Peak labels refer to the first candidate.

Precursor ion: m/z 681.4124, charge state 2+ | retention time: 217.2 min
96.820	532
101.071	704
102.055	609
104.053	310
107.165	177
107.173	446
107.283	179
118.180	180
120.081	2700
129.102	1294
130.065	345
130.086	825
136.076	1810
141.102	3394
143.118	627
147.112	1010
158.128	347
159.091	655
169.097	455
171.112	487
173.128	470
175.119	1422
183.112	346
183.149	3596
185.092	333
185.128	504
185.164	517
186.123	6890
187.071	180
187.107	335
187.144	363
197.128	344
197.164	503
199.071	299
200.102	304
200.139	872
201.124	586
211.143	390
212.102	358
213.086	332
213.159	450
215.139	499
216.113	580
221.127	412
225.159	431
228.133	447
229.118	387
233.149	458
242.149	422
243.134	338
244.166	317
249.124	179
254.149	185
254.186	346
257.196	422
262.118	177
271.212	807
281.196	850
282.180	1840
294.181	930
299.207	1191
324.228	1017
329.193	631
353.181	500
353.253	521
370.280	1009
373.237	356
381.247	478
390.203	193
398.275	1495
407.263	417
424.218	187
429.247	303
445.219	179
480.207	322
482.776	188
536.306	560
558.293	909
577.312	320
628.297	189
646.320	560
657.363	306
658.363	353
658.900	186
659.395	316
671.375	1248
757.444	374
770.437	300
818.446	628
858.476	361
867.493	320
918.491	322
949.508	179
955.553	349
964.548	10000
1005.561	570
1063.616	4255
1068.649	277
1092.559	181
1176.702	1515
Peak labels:
147.11,y1 +K
294.18,y2 +F
407.26,y3 +L
536.31,y4 +E
867.49,y7 +ALF
964.55,y8 +P
482.78,y8++
1063.62,y9 +V
1176.70,y10 +L
299.21,b2 +K[Carbamidomethyl]L
398.28,b3 +V
955.55,b8
1068.65,b9 +L
129.10,y1-H2O
130.09,y1-NH3
281.20,b2-H2O
282.18,b2-NH3
381.25,b3-NH3
158.13,a1
271.21,a2
370.28,a3
390.20,internal LFE
429.25,internal PALF
558.29,internal PALFE
671.38,internal PALFEL
102.06,Imm-E
120.08,Imm-F
First choice: K[Carbamidomethyl]LVPALFELFK (50%); alternatively [Carbamidomethyl]-KLVPALFELFK (40%)
The peaks do not settle the modification site.
Neutral mass: 1360.810 Da

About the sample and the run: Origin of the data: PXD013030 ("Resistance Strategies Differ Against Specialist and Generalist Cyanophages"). Conditions of this sample: organism: Synechococcus; treatment: uninfected. Digest: trypsin. MS/MS on Q Exactive, fragmentation by HCD.